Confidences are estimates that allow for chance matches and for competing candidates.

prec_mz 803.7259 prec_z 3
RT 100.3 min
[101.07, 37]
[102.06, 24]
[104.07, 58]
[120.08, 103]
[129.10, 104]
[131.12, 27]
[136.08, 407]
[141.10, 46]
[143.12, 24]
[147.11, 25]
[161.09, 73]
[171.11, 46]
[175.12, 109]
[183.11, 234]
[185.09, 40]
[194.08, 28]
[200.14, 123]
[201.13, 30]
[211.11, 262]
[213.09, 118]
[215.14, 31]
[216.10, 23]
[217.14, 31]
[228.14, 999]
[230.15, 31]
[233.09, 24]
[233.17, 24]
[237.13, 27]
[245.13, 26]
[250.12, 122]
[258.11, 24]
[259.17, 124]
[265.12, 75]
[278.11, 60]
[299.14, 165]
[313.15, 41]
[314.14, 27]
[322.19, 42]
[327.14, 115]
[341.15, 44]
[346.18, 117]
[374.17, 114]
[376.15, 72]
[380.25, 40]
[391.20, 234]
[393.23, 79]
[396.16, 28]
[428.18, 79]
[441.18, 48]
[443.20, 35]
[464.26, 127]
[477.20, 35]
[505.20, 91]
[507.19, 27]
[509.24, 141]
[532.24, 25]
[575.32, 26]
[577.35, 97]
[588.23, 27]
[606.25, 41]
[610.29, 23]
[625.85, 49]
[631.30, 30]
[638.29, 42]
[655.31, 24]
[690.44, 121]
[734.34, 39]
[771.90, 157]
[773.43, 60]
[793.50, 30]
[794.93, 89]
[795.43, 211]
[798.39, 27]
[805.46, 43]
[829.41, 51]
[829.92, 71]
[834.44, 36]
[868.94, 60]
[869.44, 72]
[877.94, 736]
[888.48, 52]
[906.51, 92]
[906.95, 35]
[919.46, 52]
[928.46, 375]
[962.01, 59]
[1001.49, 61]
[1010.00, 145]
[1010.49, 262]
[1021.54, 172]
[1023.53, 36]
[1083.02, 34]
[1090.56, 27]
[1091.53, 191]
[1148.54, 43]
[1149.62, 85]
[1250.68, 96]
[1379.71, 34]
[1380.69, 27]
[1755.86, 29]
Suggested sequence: LNYYTPDYETKDTDILAAFR
Match probability: 99%
Elemental formula: C110H161N25O36; Mass error: +0.9 ppm; Bonds covered: 18 of 19; Neutral mass: 2408.156 Da; Residues whose order the peaks leave open: Y8-E9
Peak annotations: b2 (228.14); y15^2 (877.94); imm. Y (136.08); y16^2 (928.46); y17^2 isotope (1010.49); b2-NH3 (211.11); b3 (391.20); y18^2 (1091.53); y9 (1021.54); int(YY-CO) (299.14); y13^2 (771.90); y17^2 (1010.00); y4 (464.26); a2 (200.14); int(NY-CO) (250.12); y6 (690.44); int(PD) (213.09); int(YY) (327.14); b3-NH3 (374.17); y1 (175.12); imm. F (120.08); y5 (577.35); y11 (1250.68); y8 (906.51); int(PDYE) (505.20); y10 (1149.62); y3 (393.23); int(YYT) (428.18); int(YT) (265.12); int(PDY) (376.15); y15-H2O^2 isotope (869.44); y14^2 isotope (829.92); int(NY) (278.11); y15-H2O^2 (868.94); y16-H2O^2 (919.46); y14^2 (829.41); y11^2 (625.85); int(NYY) (441.18); y7 (805.46); y19^2 (1148.54); b5-NH3 (638.29); y2 (322.19); int(PDYET) (606.25); int(PD-CO) (185.09); int(PDYETK) (734.34); int(YTPD) (477.20); y18-NH3^2 (1083.02); int(TK) (230.15); int(TPD) (314.14); int(YT-CO) (237.13); y10^2 (575.32); imm. E (102.06); b5 (655.31)

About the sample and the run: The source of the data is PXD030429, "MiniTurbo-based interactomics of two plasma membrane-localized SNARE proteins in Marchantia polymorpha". The sample comes from Marchantia polymorpha. The peptides come from proteins digested with trypsin. Peptides were fragmented with HCD and the spectra were recorded on Q Exactive.